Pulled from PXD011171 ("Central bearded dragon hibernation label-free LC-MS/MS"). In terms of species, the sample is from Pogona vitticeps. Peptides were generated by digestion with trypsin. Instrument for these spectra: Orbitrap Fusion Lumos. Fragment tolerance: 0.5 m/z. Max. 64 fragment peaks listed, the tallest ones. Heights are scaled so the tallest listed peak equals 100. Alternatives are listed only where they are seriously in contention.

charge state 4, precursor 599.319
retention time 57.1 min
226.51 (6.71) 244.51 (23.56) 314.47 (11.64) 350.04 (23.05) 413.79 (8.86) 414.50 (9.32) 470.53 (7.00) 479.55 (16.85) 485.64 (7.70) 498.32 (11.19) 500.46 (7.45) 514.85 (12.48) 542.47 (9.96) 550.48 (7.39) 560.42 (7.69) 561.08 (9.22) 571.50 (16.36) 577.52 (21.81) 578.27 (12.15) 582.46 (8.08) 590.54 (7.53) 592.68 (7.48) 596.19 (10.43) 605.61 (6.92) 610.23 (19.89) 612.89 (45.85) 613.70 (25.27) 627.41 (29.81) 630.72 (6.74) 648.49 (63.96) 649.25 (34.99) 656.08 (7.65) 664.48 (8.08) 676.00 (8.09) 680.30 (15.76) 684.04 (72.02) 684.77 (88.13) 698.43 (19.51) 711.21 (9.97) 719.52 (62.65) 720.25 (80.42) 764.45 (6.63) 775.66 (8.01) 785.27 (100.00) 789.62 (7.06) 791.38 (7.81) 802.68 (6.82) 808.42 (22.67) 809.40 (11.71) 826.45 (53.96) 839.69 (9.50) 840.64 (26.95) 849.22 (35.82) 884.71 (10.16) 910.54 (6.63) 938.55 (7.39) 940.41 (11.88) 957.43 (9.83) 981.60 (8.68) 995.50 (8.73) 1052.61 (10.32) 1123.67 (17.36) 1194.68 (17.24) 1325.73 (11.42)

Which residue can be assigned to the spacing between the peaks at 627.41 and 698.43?
The peaks are 71.02 apart, matching alanine (A) with residue mass 71.04.

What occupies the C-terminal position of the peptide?
Lysine [K].

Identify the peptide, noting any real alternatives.
QGPTNEAQMAAAAALARLEQKPK
ID confidence: 99%
Other possibilities: none close

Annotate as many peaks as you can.
y15++ (785.27), y13++ (684.04), y12++ (648.49), y14++ (719.52), b8+ (826.45), y11++ (612.89), y16++ (849.22), b6+ (627.41), y2+ (244.51), b8-H2O+ (808.42), b7+ (698.43), b9++ (479.55), b7-H2O+ (680.30), b9-NH3+ or y18-H2O++ (940.41), b8-H2O+ M+1 (809.40), b5+ (498.32), y17++ (884.71), b9+ (957.43), y8++ (485.64), y4+ (500.46), b11++ (550.48)

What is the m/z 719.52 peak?
m/z 719.52 = y14++; the last 14 residues (AAAAALARLEQKPK), charge 2+.

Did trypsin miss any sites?
The chain stayed uncut after R17, which makes 1.

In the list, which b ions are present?
b5, b6, b7, b8, b9 and b11.